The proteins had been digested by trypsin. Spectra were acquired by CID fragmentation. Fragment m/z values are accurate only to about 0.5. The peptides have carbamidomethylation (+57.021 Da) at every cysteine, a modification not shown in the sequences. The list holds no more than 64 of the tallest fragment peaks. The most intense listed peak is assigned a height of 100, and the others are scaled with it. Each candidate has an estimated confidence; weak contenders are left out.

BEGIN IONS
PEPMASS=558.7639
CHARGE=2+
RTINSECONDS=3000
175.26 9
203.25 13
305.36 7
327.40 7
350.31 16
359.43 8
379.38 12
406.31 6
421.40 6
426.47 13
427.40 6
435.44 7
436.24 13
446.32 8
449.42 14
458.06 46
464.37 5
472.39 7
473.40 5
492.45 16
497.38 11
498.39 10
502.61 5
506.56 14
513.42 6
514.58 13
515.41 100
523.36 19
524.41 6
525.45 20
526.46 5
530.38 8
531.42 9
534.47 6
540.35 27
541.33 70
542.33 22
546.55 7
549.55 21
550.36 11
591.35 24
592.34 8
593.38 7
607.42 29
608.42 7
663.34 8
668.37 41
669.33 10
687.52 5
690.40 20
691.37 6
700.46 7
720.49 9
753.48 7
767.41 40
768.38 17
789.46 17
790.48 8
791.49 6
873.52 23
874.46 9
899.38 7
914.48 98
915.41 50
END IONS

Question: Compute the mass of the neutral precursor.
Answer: 1115.513 Da. Working: subtract the proton mass 1.00728 from the m/z, then multiply by 2.

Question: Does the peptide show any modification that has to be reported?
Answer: No modification to report.

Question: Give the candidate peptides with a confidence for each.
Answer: AMFVDFGMAK
Confidence: 99%

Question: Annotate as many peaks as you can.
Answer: 406.31 y(4) | 668.37 y(6) | 767.41 y(7) | 914.48 y(8) | 458.06 y(8)(2+) | 523.36 y(9)(2+) | 203.25 b(2) | 350.31 b(3) | 449.42 b(4) | 899.38 b(8) | 175.26 a(2) | 421.40 a(4) | 669.33 y(6) iso1 | 915.41 y(8) iso1

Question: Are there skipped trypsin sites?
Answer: The peptide contains none.

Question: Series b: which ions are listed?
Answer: b2, b3, b4 and b8.